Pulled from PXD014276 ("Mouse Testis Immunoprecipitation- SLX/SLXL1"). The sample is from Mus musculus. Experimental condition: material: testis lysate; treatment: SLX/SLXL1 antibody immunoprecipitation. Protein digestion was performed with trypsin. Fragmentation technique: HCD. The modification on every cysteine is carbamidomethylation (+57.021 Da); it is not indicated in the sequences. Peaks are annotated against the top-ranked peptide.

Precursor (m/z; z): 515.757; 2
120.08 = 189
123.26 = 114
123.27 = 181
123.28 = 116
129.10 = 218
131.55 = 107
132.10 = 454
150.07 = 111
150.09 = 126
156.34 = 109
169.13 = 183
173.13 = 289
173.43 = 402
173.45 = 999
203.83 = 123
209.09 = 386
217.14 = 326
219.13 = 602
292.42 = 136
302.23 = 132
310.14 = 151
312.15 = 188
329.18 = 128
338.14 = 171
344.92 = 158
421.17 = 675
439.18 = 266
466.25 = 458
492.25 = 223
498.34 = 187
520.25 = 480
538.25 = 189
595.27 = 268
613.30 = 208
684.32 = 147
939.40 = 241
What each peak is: y1 +I = 132.10; y2 +S = 219.13; b7 = 684.32; y3-H2O = 329.18; b2-H2O = 209.09; b3-H2O = 338.14; b4-H2O = 439.18; b5-H2O = 538.25; b6-H2O = 595.27
Sequence: EPETVGAQSI
ID confidence: high
Runners-up: -
PTMs: none; Chemical formula: C43H71N11O18; Calculated monoisotopic mass: 1029.4979 Da; Explained intensity: 28%; Backbone bonds with an ion: 3 of 9; Protein: Pericentriolar material 1 protein (Pcm1, Q9R0L6); Location: 2016-2025; Organism: Mus musculus; Neutral mass: 1029.499 Da; Order not fixed by the main ion series: E1-A7